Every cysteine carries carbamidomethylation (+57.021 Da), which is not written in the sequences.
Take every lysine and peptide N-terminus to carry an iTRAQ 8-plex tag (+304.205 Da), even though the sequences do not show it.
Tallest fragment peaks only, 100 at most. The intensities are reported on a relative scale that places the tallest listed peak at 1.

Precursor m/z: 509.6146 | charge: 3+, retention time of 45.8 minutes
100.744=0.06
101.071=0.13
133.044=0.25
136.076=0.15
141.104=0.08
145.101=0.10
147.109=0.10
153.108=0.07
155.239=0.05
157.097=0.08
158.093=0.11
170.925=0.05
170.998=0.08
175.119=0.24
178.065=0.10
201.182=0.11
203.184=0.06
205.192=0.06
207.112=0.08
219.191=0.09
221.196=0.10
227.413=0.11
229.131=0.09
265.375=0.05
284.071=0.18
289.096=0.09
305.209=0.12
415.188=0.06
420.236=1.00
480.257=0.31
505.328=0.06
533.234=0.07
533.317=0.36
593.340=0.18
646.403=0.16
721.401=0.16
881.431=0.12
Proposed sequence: DIICQIAYAR
Assignment confidence: secure
Modifications: only the fixed ones
Molecular formula: C60[13C]7H111N18[15N]O19S
Calculated mass: 1525.8230 Da
Precursor mass error: -0.6 ppm
Neutral mass: 1525.822 Da
Fragment assignments: 101.071 -> Q immonium, 133.044 -> C(cam) immonium, 136.076 -> Y immonium, 158.093 -> y1-NH3, 175.119 -> y1, 229.131 -> y2-NH3, 289.096 -> int(CQ), 420.236 -> b1, 480.257 -> y4, 505.328 -> a2, 533.317 -> b2, 593.340 -> y5, 646.403 -> b3, 721.401 -> y6, 881.431 -> y7

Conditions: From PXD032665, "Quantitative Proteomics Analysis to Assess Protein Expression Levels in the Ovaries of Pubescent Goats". Source organism: Capra hircus. Conditions of this sample: strain: Anhui white goat; material: ovary; itraq mix: prepubertal and pubertal ovaries. Proteins were proteolysed with trypsin. The instrument used was Q Exactive HF.